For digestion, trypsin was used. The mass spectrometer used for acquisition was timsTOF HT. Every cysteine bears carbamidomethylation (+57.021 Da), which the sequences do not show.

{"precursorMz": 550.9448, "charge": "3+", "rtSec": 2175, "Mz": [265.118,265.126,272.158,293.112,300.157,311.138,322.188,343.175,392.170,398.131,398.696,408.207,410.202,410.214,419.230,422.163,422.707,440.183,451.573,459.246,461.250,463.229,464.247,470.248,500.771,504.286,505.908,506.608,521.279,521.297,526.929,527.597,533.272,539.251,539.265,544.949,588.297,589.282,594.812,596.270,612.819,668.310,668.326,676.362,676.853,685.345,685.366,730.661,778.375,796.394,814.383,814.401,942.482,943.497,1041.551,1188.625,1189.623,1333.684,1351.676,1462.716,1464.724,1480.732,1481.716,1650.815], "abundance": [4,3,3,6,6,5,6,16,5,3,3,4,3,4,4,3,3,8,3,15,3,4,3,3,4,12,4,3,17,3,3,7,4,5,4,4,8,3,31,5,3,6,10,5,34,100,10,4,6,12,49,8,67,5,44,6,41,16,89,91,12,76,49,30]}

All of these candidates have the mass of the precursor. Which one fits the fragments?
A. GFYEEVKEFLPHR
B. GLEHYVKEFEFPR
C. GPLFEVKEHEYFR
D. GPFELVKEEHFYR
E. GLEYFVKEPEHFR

Candidate E: GLEYFVKEPEHFR.

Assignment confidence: 0.99
Fragment annotation: int. EY-CO (265.118), a3 (272.158), int. EY (293.112), b3 (300.157), int. YF (311.138), y2 (322.188), y5++ (343.175), y6-H2O++ (398.696), b7++ (419.230), int. EYF (440.183), y3 (459.246), y7-NH3++ (463.229), int. FVKE (504.286), y8++ (521.279), int. EYFV (539.251), prec-H2O+++ (544.949), y4 (588.297), y9++ (594.812), y5-NH3 (668.310), y5 (685.345), y6 (814.383), y7 (942.482), y8 (1041.551), y9 (1188.625), y10-H2O (1333.684), y10 (1351.676), y11-H2O (1462.716), y11 (1480.732)